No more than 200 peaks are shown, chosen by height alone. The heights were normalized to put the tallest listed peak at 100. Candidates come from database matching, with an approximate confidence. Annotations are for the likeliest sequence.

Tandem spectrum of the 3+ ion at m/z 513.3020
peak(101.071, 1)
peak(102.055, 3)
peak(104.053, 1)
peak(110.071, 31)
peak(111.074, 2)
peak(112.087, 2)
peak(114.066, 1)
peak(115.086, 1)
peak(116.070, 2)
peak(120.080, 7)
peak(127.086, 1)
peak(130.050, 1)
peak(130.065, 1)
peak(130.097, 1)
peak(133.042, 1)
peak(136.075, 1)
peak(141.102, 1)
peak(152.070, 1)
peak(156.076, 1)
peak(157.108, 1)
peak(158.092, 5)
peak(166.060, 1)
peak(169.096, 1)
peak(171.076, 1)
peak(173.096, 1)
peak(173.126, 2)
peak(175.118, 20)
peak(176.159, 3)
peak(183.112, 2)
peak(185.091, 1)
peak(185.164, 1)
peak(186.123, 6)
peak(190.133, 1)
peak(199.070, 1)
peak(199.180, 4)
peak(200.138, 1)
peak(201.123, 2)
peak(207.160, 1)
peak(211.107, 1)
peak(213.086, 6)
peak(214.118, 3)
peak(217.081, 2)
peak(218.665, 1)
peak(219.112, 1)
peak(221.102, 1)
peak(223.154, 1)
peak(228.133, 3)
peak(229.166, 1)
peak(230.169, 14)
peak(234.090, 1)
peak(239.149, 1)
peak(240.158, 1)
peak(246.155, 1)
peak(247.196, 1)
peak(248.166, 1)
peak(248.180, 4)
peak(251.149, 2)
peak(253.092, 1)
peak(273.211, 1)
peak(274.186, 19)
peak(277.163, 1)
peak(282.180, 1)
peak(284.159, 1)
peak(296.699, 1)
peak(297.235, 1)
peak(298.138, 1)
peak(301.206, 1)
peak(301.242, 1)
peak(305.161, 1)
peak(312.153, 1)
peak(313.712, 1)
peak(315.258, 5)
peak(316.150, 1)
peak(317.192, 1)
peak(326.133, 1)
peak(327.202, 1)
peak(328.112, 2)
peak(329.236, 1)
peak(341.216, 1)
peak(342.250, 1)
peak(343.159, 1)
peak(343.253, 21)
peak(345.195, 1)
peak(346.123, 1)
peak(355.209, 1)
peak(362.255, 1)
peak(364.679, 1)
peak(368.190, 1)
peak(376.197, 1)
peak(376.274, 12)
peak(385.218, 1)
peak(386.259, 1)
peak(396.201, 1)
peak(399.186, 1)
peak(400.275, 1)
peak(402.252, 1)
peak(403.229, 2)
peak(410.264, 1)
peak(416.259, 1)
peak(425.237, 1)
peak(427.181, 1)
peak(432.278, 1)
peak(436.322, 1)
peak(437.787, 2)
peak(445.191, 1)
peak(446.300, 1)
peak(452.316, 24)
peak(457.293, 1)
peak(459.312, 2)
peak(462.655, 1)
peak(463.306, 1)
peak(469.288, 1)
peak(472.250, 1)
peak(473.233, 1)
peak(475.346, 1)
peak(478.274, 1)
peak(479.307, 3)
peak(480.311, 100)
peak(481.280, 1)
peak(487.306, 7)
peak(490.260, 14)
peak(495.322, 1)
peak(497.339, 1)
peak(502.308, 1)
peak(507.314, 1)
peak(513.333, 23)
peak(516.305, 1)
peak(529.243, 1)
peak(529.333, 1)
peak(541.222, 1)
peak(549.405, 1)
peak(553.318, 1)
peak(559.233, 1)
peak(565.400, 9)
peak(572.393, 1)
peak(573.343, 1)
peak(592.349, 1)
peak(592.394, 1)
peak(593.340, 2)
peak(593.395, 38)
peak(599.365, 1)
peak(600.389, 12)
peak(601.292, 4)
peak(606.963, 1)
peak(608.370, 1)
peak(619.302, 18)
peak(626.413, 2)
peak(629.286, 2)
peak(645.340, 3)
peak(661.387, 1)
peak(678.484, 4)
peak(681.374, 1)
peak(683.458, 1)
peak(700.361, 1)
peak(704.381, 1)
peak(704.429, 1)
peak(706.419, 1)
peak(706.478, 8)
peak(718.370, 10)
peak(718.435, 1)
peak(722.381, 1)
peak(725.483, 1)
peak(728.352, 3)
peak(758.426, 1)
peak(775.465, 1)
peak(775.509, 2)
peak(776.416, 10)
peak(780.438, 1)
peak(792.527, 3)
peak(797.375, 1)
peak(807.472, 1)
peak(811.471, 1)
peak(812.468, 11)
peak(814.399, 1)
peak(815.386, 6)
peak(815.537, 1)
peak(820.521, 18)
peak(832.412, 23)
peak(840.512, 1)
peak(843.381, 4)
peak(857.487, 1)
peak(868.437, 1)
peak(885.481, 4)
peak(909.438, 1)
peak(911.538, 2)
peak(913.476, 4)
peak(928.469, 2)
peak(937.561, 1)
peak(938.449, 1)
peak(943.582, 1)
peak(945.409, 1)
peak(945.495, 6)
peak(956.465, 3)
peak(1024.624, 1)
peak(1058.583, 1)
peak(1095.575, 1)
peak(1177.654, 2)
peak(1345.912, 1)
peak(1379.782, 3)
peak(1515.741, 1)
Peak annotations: 175.118 y1 +R, 274.186 y2 +V, 403.229 y3 +E, 490.260 y4 +S, 619.302 y5 +E, 718.370 y6 +V, 832.412 y7 +N, 945.495 y8 +L, 1058.583 y9 +L, 343.253 b1 +[TMT6plex]-L, 480.311 b2 +H, 593.395 b3 +L, 706.478 b4 +L, 820.521 b5 +N, 157.108 y1-H2O, 158.092 y1-NH3, 385.218 y3-H2O, 472.250 y4-H2O, 473.233 y4-NH3, 601.292 y5-H2O, 700.361 y6-H2O, 814.399 y7-H2O, 815.386 y7-NH3, 928.469 y8-NH3, 402.252 b5-NH3 2+, 516.305 b7-NH3 2+, 315.258 a1, 452.316 a2, 565.400 a3, 678.484 a4, 792.527 a5, 186.123 internal NV-CO, 199.070 internal ES-H2O, 200.138 internal LN-CO, 214.118 internal NV, 217.081 internal ES, 223.154 internal HL-CO, 228.133 internal LN, 251.149 internal HL, 298.138 internal VES-H2O, 316.150 internal VES, 327.202 internal LNV, 328.112 internal ESE-H2O, 341.216 internal LLN, 343.159 internal NVE, 346.123 internal ESE, 445.191 internal VESE, 478.274 internal HLLN, 102.055 immonium E, 110.071 immonium H, 112.087 immonium R-NH3, 230.169 whole tag, 111.074 immonium H isotope
Top candidate: [TMT6plex]-LHLLNVESEVR
ID confidence: 99%
Lower-ranked matches: none close
Mods: a TMT 6/10/11-plex tag on the N-terminus
Chemical formula: C65[13C]4H117N18[15N]O20
Calculated monoisotopic mass: 1536.8827 Da
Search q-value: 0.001

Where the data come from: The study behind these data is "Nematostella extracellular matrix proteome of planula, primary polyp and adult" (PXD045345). Source species: Nematostella vectensis. The sample: material: decellularized mesoglea (extracellular matrix). Protease for the digest: trypsin. Acquisition instrument: Q Exactive.